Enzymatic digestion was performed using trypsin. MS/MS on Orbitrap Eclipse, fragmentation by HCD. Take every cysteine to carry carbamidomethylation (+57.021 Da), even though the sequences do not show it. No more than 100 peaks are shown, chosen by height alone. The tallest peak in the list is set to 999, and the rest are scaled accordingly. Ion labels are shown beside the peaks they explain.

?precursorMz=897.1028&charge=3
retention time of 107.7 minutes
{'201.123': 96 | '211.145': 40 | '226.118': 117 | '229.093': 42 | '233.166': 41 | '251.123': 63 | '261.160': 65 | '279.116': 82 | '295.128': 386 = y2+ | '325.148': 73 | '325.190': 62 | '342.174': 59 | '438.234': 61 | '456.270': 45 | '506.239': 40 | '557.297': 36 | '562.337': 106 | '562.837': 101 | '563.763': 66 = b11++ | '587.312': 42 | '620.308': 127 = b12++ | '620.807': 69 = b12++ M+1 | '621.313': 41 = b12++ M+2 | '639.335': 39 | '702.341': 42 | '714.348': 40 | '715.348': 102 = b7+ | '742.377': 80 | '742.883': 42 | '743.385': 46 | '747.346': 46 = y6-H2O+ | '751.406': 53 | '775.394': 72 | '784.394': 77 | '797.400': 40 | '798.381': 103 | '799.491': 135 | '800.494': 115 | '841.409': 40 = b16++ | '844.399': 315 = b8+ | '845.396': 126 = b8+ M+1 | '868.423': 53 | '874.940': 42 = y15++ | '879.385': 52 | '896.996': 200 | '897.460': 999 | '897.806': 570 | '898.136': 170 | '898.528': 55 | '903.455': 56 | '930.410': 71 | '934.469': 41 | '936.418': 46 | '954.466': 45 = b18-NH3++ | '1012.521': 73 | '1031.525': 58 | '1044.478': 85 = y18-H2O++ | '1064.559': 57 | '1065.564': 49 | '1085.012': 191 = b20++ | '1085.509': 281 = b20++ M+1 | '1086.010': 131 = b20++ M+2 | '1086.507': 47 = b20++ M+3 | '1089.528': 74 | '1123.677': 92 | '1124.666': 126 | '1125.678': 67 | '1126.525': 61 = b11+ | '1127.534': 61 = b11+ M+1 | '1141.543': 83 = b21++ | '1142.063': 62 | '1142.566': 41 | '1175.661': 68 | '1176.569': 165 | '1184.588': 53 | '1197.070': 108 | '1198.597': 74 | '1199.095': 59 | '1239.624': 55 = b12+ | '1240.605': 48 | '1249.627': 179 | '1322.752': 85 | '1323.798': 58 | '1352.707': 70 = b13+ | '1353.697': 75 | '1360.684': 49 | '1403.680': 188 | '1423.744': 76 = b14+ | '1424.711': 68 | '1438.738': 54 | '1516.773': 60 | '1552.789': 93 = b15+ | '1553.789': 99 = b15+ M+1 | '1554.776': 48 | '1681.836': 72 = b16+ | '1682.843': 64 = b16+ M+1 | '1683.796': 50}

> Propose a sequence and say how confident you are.
RAAGEVMEPANLLAEEKDEDLLFE
Estimated confidence: confident, 99%

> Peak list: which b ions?
b7, b8, b11, b12, b13, b14, b15, b16, b20 and b21.

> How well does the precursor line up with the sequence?
Using the theoretical m/z of 897.1057, one obtains an error of -3.2 ppm.

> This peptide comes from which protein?
V-type proton ATPase subunit D (I79_004074, G3H1M5), residues 225 to 248 (other genes whose proteins hold it: 1).